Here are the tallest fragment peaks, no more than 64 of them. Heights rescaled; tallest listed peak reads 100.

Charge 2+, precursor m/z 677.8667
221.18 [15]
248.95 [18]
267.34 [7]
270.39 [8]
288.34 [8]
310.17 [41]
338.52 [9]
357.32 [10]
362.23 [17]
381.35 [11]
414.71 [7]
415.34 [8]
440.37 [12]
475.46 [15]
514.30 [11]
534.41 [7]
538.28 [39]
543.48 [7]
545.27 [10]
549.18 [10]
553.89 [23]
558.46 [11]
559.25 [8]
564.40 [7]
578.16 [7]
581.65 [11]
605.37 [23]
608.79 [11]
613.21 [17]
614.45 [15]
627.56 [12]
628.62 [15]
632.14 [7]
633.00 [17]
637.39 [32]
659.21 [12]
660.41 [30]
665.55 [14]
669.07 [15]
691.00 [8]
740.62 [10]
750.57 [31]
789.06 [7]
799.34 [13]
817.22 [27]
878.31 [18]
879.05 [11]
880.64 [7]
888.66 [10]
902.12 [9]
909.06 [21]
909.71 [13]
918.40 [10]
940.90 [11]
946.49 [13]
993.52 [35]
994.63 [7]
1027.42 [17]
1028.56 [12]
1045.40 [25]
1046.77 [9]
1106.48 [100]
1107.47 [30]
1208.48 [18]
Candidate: TFLDQLVEVYK
Certainty: 0.99
Runners-up: nothing close
Chemical formula: C64H99N13O19
Cleavages seen: 10 of 10
Peak identities:
221.18 → a(2)
248.95 → b(2)
310.17 → y(2)
362.23 → b(3)
538.28 → y(4)
553.89 → y(9) 2+
605.37 → b(5)
627.56 → y(10) 2+
637.39 → y(5)
669.07 → precursor-H2O 2+
750.57 → y(6)
799.34 → b(7)-H2O
878.31 → y(7)
946.49 → b(8)
993.52 → y(8)
994.63 → y(8) iso1
1027.42 → b(9)-H2O
1045.40 → b(9)
1106.48 → y(9)
1107.47 → y(9) iso1
1208.48 → b(10)

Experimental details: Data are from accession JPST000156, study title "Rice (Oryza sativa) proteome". The specimen is from Oryza sativa. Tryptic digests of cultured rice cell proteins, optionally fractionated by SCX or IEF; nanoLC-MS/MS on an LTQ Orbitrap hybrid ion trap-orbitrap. The digesting enzyme was trypsin. Spectrometer: LTQ Orbitrap. Low-resolution MS/MS; allow 0.5 m/z on fragment masses.